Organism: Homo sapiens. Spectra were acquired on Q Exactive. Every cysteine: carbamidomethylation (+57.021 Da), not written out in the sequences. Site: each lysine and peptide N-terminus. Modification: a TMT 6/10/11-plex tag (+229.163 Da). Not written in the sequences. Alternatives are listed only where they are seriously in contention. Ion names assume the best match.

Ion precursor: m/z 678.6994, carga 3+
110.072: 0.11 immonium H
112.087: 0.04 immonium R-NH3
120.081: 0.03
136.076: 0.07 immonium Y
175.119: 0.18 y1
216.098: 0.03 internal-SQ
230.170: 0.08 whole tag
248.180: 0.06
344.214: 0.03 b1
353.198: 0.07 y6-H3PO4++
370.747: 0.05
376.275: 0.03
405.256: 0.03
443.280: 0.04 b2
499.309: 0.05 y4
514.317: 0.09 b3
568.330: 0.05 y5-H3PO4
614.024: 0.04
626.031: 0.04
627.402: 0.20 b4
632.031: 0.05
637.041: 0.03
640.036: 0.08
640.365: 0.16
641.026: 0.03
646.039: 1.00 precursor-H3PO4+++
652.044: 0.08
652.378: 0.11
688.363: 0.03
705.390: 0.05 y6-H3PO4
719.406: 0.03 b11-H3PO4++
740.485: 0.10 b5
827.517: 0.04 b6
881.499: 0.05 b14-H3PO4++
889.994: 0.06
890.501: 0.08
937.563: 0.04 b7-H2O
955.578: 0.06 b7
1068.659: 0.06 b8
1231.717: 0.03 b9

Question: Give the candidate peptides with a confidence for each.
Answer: NVALLSQLYHS[Phospho]PARR
Match confidence: 0.99

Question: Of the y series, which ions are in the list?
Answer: y1 and y4.